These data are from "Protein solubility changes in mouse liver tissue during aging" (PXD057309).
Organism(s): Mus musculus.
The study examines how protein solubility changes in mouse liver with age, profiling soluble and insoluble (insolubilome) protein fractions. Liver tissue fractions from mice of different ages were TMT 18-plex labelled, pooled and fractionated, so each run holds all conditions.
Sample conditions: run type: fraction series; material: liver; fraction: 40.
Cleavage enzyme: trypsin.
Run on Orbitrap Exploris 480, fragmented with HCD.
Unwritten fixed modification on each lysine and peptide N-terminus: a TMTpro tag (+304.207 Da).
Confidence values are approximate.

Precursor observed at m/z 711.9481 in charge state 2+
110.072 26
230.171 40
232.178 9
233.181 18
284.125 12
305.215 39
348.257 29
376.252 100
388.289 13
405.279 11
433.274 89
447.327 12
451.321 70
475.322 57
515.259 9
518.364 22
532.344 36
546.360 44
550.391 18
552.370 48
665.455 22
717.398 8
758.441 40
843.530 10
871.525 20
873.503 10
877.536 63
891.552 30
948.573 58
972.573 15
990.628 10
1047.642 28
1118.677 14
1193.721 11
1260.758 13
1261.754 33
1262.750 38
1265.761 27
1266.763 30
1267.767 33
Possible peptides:
1. AVGPEITK - high
PTMs: only the fixed ones
Formula: C52[13C]14H113N11[15N]4O18
Calculated monoisotopic mass: 1421.8739 Da
Precursor error: +5.4 ppm
Explained intensity: 51%
Bond coverage: 6 of 7
Taxon: Mus musculus
Stretches of unproven order: P4-E5
Annotation:
110.072 26 unknown
230.171 40 unknown
232.178 9 unknown
233.181 18 unknown
284.125 12 GPE internal
305.215 39 tag ion
348.257 29 a1+
376.252 100 b1+
388.289 13 unknown
405.279 11 unknown
433.274 89 unknown
447.327 12 a2+
451.321 70 y1+
475.322 57 b2+
515.259 9 unknown
518.364 22 unknown
532.344 36 b3+
546.360 44 unknown
550.391 18 unknown
552.370 48 y2+
665.455 22 y3+
717.398 8 unknown
758.441 40 b5+
843.530 10 a6+
871.525 20 b6+
873.503 10 unknown
877.536 63 unknown
891.552 30 y5+
948.573 58 y6+
972.573 15 b7+
990.628 10 unknown
1047.642 28 y7+
1118.677 14 unknown
1193.721 11 unknown
1260.758 13 unknown
1261.754 33 unknown
1262.750 38 unknown
1265.761 27 unknown
1266.763 30 unknown
1267.767 33 unknown